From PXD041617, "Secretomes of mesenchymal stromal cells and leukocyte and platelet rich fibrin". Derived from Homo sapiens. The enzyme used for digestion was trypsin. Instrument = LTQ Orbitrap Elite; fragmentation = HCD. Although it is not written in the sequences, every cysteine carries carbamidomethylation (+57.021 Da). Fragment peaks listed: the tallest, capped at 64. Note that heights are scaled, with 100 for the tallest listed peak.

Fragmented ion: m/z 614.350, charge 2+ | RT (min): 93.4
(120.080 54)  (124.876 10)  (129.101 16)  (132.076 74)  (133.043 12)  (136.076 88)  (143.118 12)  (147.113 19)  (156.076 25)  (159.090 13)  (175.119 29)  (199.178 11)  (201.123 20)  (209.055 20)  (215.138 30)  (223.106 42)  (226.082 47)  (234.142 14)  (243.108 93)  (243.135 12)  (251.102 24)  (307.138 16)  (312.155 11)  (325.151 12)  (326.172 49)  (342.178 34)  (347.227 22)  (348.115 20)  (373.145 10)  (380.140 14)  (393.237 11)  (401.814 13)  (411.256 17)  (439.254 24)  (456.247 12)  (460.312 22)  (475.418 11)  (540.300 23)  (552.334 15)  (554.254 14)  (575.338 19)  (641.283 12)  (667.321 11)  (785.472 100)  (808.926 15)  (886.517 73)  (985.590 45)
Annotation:
m/z 785.47: y_7
m/z 243.11: b_2
m/z 886.52: y_8
m/z 326.17: internal-PLD
m/z 226.08: b_2-NH3
m/z 985.59: y_9
m/z 342.18: b_3
m/z 439.25: internal-PLDI
m/z 460.31: y_4
m/z 347.23: y_3
m/z 147.11: y_1
m/z 575.34: y_5
m/z 411.26: internal-VTPL
m/z 129.10: y_1-H2O
m/z 552.33: internal-PLDIL
m/z 234.14: y_2
m/z 325.15: b_3-NH3
m/z 393.24: y_7++
Candidates, best first:
1. NQVTPLDILSK, 99%
Mods: none | Molecular formula: C54H94N14O18 | Calculated mass: 1226.6871 Da | Share of listed intensity explained: 49% | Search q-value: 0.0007 | Precursor neutral mass: 1226.685 Da | Order not fixed by the main ion series: N1-Q2, P5-L6